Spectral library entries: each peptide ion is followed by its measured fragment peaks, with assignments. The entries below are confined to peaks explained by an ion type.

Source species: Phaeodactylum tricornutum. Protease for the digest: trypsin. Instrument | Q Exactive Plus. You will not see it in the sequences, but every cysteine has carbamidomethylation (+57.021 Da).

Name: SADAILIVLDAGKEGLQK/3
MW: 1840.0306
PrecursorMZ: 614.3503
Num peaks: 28
129.102 40 y1-H2O
130.086 9 y1-NH3
131.081 87 a2
141.065 7 b2-H2O
147.112 13 y1
159.076 100 b2
258.108 19 int. ADA
274.102 54 b3
275.171 6 y2
298.212 9 int. AIL
300.154 33 int. DAI
326.243 14 int. LIV
340.258 9 int. ILI
345.139 25 b4
413.240 18 int. DAIL
445.277 7 y4
529.795 7 y10++
574.317 8 y5
579.332 15 y11++
635.871 10 y12++
692.412 7 y13++
692.913 7 y13++ isotope
759.435 16 y7
830.472 19 y8
945.497 33 y9
1058.581 35 y10
1157.647 27 y11
1270.722 9 y12
Conf.: firm

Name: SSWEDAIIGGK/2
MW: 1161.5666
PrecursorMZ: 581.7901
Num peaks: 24
84.045 11 E-H2O immonium
84.081 12 K-NH3 immonium
86.097 100 L/I immonium
102.055 8 E immonium
129.102 24 y1-H2O
130.086 6 y1-NH3
143.117 6 int. IG-CO
147.076 10 a2
147.112 11 y1
159.091 41 W immonium
171.112 4 int. IG
175.071 6 b2
186.123 3 y2-H2O
204.134 6 y2
228.134 3 int. IGG
261.155 22 y3
300.154 4 int. DAI
374.238 15 y4
429.197 4 int. EDAI
486.241 6 y9-NH3++
558.363 5 y6
673.385 14 y7
784.414 3 y8-H2O
802.429 14 y8
Conf.: firm